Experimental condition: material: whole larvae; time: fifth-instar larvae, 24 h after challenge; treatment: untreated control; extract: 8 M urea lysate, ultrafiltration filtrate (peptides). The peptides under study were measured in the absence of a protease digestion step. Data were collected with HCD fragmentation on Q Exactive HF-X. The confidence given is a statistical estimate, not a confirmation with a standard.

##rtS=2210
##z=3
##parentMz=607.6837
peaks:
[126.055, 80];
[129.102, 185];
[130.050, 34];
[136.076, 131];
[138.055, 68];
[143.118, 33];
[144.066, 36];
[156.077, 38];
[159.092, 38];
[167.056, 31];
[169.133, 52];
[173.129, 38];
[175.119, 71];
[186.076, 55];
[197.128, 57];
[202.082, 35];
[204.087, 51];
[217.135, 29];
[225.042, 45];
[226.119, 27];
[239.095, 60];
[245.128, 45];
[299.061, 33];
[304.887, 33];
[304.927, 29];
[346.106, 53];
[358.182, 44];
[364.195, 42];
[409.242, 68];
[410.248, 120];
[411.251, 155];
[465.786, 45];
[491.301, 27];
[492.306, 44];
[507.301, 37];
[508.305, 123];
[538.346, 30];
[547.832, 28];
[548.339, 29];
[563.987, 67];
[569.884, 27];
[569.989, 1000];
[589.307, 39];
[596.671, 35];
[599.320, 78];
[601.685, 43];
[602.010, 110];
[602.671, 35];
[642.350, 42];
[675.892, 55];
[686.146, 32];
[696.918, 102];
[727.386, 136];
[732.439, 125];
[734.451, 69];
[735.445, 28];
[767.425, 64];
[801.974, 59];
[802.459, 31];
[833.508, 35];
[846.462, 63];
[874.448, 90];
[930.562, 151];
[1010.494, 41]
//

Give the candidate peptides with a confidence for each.
SNRAGLQFPVGRIHRL [very strong, 99%]

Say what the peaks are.
202.082 is b2 | 358.182 is b3 | 364.195 is b7++ | 410.248 is internal PVGR | 465.786 is y8-NH3++ | 538.346 is y4 | 547.832 is y9++ | 548.339 is y9++ isotope | 599.320 is b6 | 601.685 is prec-H2O+++ | 602.010 is prec-NH3+++ | 642.350 is b12++ | 696.918 is y12++ | 727.386 is b7 | 732.439 is y13++ | 734.451 is y6-NH3 | 767.425 is b14++ | 801.974 is y14-NH3++ | 833.508 is y7-NH3 | 846.462 is a8 | 874.448 is b8 | 930.562 is y8-NH3

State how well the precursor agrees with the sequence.
Theoretical m/z = 607.6833, thus error = +0.6 ppm.